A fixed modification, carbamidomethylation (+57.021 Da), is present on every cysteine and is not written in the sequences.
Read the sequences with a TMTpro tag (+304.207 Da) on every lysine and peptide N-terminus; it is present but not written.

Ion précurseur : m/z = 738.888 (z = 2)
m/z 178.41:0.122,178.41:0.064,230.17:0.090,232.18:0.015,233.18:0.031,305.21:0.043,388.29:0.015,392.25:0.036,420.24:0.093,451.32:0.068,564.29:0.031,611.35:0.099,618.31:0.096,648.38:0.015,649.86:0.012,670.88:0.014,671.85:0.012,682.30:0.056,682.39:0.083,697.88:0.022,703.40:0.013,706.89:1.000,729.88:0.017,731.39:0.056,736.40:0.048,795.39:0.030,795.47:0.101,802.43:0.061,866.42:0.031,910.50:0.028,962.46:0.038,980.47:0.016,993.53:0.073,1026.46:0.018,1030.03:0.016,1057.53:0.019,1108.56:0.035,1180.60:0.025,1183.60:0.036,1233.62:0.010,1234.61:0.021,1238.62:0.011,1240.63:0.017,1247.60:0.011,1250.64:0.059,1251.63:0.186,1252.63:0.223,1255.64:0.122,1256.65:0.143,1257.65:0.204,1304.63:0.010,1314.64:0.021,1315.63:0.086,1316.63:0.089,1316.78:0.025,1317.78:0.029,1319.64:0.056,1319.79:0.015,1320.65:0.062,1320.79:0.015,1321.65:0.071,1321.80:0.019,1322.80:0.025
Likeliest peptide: DM(ox)DLACK - confident
PTMs: oxidation on M2
Chemical formula: C49[13C]14H107N11[15N]4O20S2
Calculated mass: 1475.7609 Da
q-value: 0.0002
From protein: Cytochrome c oxidase assembly factor 7 (COA7, Q96BR5)
Measured neutral mass: 1475.761 Da
Residues whose order the peaks leave open: none
What each peak is: 305.21: intact tag | 392.25: a1 | 420.24: b1 | 451.32: y1 | 611.35: y2 | 618.31: b3-CH4SO | 682.30: b3 | 682.39: y3 | 706.89: prec-CH4SO 2+ | 729.88: prec-H2O 2+ | 731.39: b4-CH4SO | 795.39: b4 | 795.47: y4 | 802.43: b5-CH4SO | 866.42: b5 | 910.50: y5 | 962.46: b6-CH4SO | 993.53: y6-CH4SO | 1026.46: b6 | 1057.53: y6

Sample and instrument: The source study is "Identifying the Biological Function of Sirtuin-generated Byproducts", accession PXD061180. The sample derives from Homo sapiens. Sample conditions: strain: HCT116; material: cell lysate; extract: soluble fraction after 48-58 °C heat gradient; multiplexed treatments: water control, O-acetyl-ADP-ribose, ADP-ribose, nicotinamide, NAD, AMP (1 mM each). Digestion was done with trypsin. Instrument: Orbitrap Fusion Lumos; fragmentation: HCD.